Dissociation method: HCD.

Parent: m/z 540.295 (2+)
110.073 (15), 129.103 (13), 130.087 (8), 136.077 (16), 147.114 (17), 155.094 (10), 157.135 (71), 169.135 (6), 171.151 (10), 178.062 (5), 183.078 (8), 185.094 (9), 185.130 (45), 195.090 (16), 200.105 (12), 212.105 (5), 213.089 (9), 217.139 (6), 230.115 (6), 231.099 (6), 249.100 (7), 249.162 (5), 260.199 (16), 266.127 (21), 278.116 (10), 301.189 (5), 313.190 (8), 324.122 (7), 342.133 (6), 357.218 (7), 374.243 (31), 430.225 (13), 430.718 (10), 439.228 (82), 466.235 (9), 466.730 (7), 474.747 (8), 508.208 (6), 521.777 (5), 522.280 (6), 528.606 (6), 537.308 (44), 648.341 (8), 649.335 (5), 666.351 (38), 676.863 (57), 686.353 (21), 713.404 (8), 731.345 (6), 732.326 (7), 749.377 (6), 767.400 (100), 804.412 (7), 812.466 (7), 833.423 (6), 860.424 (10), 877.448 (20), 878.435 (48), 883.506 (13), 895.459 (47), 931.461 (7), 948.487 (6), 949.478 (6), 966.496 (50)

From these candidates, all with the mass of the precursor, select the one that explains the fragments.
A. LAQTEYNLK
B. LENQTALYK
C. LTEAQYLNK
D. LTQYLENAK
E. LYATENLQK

A.

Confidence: 99%
Identified fragments: 767.400 = y6 | 439.228 = y7-H2O++ | 157.135 = a2 | 966.496 = y8 | 878.435 = y7-NH3 | 895.459 = y7 | 185.130 = b2 | 537.308 = y4 | 666.351 = y5 | 374.243 = y3 | 877.448 = y7-H2O | 147.114 = y1 | 136.077 = imm. Y | 260.199 = y2 | 129.103 = y1-H2O | 200.105 = internal AQ | 278.116 = internal YN | 213.089 = internal TE-H2O | 474.747 = y8-H2O++ | 648.341 = y5-H2O | 130.087 = y1-NH3 | 313.190 = b3 | 357.218 = y3-NH3 | 508.208 = internal TEYN | 231.099 = internal TE | 230.115 = internal QT | 949.478 = y8-NH3 | 948.487 = y8-H2O | 212.105 = internal QT-H2O